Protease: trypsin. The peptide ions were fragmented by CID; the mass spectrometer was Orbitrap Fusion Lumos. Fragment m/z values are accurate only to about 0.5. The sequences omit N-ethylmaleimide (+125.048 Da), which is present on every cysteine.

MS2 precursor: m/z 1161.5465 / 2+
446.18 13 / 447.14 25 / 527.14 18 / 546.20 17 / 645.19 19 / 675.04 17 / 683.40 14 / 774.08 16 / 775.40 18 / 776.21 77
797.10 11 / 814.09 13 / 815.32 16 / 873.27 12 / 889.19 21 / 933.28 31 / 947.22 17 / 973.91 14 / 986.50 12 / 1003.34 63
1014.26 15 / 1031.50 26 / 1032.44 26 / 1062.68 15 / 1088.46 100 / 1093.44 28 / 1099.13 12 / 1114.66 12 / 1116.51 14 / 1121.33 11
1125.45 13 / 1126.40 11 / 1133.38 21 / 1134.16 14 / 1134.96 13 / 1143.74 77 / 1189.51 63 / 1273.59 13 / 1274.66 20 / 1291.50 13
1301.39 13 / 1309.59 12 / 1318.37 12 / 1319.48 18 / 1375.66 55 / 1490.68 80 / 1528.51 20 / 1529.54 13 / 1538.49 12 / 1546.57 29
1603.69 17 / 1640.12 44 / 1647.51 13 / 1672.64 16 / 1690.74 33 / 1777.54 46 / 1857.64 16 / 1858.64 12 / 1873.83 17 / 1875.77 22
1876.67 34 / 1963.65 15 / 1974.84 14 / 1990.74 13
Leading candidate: NMLSVSSLDGEWNITEVDGQK
Estimated probability: 99%
Formula: C98H156N26O37S
Calculated mass: 2321.0845 Da
Precursor mass error: -2.6 ppm
Precursor neutral mass: 2321.078 Da
Order not fixed by the main ion series: N1-L3, N13-I14, G19-K21
Identified fragments: 1490.68 y13, 776.21 y7, 1003.34 y9, 1189.51 y10, 1375.66 y12, 1777.54 y16, 1876.67 y17, 1690.74 y15, 1546.57 b14, 447.14 y4, 1875.77 b17, 1133.38 b11, 889.19 y8 or y16²⁺, 1528.51 b14-H2O, 1319.48 b12, 527.14 b5-H2O, 675.04 y6, 1603.69 y14, 546.20 y5, 947.22 b9, 815.32 b8-NH3, 1857.64 b17-H2O, 1672.64 y15-H2O, 1963.65 y18, 1116.51 b11-NH3, 1291.50 a12, 1301.39 b12-H2O or y11-NH3, 1647.51 b15, 1990.74 b18, 446.18 b4, 1318.37 y11, 1858.64 b17-H2O M+1, 986.50 y9-NH3 or b10-H2O